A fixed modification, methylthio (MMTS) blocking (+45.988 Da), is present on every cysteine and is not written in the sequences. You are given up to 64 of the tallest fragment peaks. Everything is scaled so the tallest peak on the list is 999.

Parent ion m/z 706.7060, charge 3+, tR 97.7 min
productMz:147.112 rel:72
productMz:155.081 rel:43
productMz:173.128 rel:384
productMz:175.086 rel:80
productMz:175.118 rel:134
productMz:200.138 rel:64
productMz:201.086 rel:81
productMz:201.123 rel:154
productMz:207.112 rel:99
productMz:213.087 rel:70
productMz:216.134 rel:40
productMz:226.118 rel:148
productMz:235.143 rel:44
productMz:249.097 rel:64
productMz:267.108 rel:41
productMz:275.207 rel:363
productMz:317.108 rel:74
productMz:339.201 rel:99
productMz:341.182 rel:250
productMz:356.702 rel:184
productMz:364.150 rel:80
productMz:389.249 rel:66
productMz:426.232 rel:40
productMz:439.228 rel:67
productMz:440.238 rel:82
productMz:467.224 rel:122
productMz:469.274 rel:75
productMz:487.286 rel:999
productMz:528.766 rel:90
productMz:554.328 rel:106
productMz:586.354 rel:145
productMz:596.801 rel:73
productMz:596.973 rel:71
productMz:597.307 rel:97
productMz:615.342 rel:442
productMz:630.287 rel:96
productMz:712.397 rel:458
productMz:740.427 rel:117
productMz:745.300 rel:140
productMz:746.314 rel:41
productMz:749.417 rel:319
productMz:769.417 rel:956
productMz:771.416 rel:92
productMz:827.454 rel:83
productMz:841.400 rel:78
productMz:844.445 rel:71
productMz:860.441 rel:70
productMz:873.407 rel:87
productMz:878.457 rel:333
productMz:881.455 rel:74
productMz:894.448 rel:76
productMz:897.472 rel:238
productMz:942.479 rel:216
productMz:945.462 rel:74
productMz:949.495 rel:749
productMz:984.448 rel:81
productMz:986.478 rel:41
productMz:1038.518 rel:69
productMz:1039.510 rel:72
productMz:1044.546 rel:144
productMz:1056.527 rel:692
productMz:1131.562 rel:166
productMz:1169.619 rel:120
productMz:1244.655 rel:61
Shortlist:
* KSPQLSVSDNIAEYVPDKK (high)
Modifications: none
Molecular formula: C93H152N24O32
Calculated monoisotopic mass: 2117.1004 Da
Backbone bonds with an ion: 13 of 18
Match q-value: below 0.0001
Protein match: Uncharacterized protein RSN1 (RSN1, Q03516)
Precursor neutral mass: 2117.096 Da
Residues the ladder does not order: K1-S2, P3-L5, S6-V7, P16-D17
Annotation:
| m/z | ion |
|---|---|
| 147.112 | y1 |
| 275.207 | y2 |
| 487.286 | y4 |
| 586.354 | y5 |
| 749.417 | y6 |
| 878.457 | y7 |
| 949.495 | y8 |
| 216.134 | b2 |
| 554.328 | b5 |
| 740.427 | b7 |
| 827.454 | b8 |
| 942.479 | b9 |
| 1056.527 | b10 |
| 528.766 | b10 2+ |
| 1169.619 | b11 |
| 469.274 | y4-H2O |
| 235.143 | y4-H2O 2+ |
| 860.441 | y7-H2O |
| 1038.518 | b10-H2O |
| 1039.510 | b10-NH3 |
| 173.128 | int(LS-CO) |
| 201.086 | int(AE) |
| 201.123 | int(LS) |
| 213.087 | int(PD) |
| 226.118 | int(PQ) |
| 317.108 | int(SDN) |
| 339.201 | int(PQL) |
| 341.182 | int(PDK) |
| 364.150 | int(AEY) |
| 426.232 | int(SPQL) |

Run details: The origin of the sample is Saccharomyces cerevisiae. Conditions of this sample: material: whole cell lysate, affinity pulldown eluate; medium: YPD; time: mid-exponential phase. Protein digestion was performed with trypsin. These spectra were measured on Q Exactive.